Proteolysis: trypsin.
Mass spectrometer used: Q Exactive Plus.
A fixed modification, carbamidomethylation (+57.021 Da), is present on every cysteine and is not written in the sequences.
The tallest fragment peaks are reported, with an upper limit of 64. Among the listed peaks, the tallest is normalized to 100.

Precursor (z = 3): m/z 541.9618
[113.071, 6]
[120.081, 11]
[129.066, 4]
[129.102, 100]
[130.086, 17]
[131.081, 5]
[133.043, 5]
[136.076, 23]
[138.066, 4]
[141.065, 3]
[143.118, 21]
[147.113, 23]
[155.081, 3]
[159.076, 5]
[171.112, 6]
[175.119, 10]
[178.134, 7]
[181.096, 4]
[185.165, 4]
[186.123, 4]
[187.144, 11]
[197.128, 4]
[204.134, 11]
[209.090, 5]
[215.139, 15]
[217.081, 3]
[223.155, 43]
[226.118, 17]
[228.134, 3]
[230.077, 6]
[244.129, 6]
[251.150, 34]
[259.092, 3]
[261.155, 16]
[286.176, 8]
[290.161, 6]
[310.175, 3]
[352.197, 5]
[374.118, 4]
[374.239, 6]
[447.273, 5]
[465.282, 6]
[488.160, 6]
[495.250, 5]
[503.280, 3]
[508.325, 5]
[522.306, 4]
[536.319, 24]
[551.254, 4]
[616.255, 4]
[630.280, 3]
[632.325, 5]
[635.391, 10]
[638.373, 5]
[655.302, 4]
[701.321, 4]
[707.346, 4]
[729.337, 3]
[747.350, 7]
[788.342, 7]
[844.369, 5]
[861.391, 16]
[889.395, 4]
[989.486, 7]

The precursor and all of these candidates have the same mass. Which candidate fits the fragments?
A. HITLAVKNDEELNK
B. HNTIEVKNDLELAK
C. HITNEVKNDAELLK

Answer: A
Looking at matched b and y ions, we get 15 for A, 1 for B and 4 for C.

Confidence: 99%
Marked peaks: 129.10 -> y1-H2O, 223.16 -> a2, 251.15 -> b2, 536.32 -> b5, 147.11 -> y1, 143.12 -> int AV-CO, 130.09 -> y1-NH3, 261.16 -> y2, 861.39 -> y7, 215.14 -> int IT, 187.14 -> int IT-CO, 635.39 -> b6, 286.18 -> int TLA, 747.35 -> y6, 989.49 -> y8, 465.28 -> b4, 244.13 -> y2-NH3, 171.11 -> int AV, 230.08 -> int ND, 374.24 -> y3, 488.16 -> int NDEE, 447.27 -> b4-H2O, 352.20 -> b3, 632.33 -> y5, 495.25 -> y8(2+), 131.08 -> y2(2+), 508.33 -> a5, 844.37 -> y7-NH3, 197.13 -> int IT-H2O, 374.12 -> int DEE, 729.34 -> y6-H2O, 259.09 -> int EE, 503.28 -> y4, 228.13 -> int LN